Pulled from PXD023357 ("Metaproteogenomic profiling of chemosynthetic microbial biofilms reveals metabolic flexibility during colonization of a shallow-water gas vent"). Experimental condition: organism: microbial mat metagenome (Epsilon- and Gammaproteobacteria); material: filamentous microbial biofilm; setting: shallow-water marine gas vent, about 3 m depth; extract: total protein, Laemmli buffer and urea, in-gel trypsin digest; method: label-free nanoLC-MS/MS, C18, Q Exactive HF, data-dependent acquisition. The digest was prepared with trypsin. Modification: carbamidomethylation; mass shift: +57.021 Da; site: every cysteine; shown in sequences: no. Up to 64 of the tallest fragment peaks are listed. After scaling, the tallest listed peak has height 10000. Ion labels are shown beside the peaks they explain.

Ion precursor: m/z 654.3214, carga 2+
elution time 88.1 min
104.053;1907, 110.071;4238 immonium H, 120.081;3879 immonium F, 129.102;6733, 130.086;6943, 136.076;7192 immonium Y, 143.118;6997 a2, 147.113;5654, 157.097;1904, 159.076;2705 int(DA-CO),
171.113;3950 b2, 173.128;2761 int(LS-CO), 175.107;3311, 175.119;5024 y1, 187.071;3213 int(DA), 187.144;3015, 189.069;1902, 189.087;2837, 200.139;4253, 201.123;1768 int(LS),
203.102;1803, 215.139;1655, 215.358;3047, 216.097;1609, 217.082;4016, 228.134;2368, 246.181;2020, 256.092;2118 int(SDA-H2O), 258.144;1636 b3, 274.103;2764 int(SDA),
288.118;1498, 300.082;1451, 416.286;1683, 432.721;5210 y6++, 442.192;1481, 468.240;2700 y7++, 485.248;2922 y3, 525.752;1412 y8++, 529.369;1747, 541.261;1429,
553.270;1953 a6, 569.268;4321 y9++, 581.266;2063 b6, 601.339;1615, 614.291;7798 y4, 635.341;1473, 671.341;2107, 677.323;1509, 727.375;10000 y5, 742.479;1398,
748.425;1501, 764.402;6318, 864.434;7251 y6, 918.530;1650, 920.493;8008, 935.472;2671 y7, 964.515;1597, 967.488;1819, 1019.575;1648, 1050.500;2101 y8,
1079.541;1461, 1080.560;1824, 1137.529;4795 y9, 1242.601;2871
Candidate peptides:
  GLSDAHIEYFR: 99%
PTMs: none; Chemical formula: C59H86N16O18; Theoretical neutral mass: 1306.6306 Da; Share of listed intensity explained: 51%; Bonds covered: 8 of 10; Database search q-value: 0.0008; Measured neutral mass: 1306.628 Da